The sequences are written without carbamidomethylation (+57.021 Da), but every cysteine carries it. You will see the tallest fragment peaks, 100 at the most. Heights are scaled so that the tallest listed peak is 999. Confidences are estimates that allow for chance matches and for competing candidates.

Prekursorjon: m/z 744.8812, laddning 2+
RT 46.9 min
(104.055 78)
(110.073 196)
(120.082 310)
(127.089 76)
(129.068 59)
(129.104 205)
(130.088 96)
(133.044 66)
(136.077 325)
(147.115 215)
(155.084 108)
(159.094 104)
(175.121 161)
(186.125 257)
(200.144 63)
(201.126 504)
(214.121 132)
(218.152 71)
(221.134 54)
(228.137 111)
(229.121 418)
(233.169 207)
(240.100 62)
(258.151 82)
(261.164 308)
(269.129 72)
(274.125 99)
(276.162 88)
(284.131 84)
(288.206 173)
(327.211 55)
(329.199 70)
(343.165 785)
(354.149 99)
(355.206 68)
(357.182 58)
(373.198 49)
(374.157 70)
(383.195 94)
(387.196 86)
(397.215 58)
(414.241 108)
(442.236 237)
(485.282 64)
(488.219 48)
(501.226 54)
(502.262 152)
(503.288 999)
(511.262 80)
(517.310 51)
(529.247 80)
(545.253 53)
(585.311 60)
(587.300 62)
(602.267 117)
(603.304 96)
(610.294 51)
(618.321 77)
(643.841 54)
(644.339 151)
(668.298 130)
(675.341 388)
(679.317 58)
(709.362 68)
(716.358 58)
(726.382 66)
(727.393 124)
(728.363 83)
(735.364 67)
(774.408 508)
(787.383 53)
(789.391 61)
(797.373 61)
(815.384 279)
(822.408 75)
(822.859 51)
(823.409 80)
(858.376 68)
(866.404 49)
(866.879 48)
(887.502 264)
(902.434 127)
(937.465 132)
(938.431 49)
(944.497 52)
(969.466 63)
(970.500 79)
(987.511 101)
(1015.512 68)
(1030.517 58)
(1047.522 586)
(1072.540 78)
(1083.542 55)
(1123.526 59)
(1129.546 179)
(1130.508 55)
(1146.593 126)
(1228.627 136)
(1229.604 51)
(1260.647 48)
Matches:
- DINVCIVGDPSTAK, 0.99
PTMs: only the fixed ones; Chemical formula: C62H105N17O23S; Calculated monoisotopic mass: 1487.7290 Da; Precursor error: +12.7 ppm; Source protein: DNA replication licensing factor MCM6 (MCM6, Q14566); Residues: 389-402; Protein's organism: Homo sapiens; Observed mass: 1487.748 Da; Order not shown by the fragments: D1-I2, P10-T12
Explained peaks:
m/z 129.104: y1-H2O
m/z 130.088: y1-NH3
m/z 133.044: immonium C(cam)
m/z 147.115: y1
m/z 201.126: a2
m/z 218.152: y2
m/z 229.121: b2
m/z 343.165: b3
m/z 357.182: PSTA internal
m/z 373.198: VCI internal
m/z 414.241: a4
m/z 442.236: b4
m/z 485.282: y5-H2O
m/z 503.288: y5
m/z 602.267: b5
m/z 618.321: y6
m/z 675.341: y7
m/z 774.408: y8
m/z 887.502: y9
m/z 1047.522: y10
m/z 1146.593: y11
m/z 1260.647: y12

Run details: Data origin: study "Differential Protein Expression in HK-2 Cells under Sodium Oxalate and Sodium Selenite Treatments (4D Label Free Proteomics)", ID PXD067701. Sample species: Homo sapiens. The sample: strain: HK-2; material: cells. The digesting enzyme was trypsin. Acquisition details: instrument Q Exactive, fragmentation HCD.